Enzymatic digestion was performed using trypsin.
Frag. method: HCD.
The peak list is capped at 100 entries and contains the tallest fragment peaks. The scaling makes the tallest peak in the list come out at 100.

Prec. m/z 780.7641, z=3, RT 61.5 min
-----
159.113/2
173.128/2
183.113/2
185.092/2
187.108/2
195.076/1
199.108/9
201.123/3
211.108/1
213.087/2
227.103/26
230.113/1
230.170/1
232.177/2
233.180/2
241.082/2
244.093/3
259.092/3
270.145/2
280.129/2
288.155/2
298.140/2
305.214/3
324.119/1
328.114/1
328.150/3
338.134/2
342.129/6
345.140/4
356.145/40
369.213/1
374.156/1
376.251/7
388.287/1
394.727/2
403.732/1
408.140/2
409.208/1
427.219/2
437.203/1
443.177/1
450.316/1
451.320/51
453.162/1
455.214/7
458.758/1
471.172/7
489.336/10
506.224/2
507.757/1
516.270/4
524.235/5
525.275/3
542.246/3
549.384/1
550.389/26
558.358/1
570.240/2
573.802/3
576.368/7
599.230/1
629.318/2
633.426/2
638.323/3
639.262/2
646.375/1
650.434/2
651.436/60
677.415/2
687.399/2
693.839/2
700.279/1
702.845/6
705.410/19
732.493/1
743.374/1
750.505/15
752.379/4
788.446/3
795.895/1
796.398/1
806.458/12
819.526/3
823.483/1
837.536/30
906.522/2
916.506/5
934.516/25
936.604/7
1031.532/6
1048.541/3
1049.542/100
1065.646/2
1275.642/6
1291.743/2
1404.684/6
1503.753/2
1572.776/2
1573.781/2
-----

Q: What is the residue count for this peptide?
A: Residue count: 16.

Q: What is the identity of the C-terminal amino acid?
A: K = lysine.

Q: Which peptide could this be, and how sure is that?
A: {"(tmtpro)-ALSETQDPEEVSVTVK(tmtpro)": 0.99}

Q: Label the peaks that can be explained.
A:
159.113  VS-CO internal
173.128  LS-CO internal
183.113  LS-H2O internal
185.092  DP-CO internal
187.108  VS internal
199.108  PE-CO internal
201.123  LS internal
213.087  DP internal
227.103  PE internal
230.113  TQ internal
241.082  EE-H2O internal
244.093  QD internal
259.092  EE internal
270.145  SVT-H2O internal
288.155  SVT internal
305.214  tag ion
324.119  DPE-H2O internal
338.134  PEE-H2O internal
342.129  DPE internal
345.140  TQD internal
356.145  PEE internal
376.251  b(1)+
451.320  y(1)+
455.214  PEEV internal
471.172  DPEE internal
489.336  b(2)+
542.246  PEEVS internal
550.389  y(2)+
558.358  b(3)-H2O+
576.368  b(3)+
633.426  y(3)-H2O+
646.375  y(9)++
651.436  y(3)+
677.415  a(4)+
687.399  b(4)-H2O+
705.410  b(4)+
732.493  y(4)-H2O+
750.505  y(4)+
788.446  b(5)-H2O+
806.458  b(5)+
819.526  y(5)-H2O+
837.536  y(5)+
906.522  a(6)+
916.506  b(6)-H2O+
934.516  b(6)+
936.604  y(6)+
1031.532  b(7)-H2O+
1049.542  b(7)+
1065.646  y(7)+
1275.642  b(9)+
1291.743  y(9)+
1404.684  b(10)+
1503.753  b(11)+
1572.776  b(12)-H2O+
1573.781  b(12)-H2O+ iso1

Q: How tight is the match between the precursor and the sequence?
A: A theoretical m/z of 780.7645 puts the error at -0.5 ppm.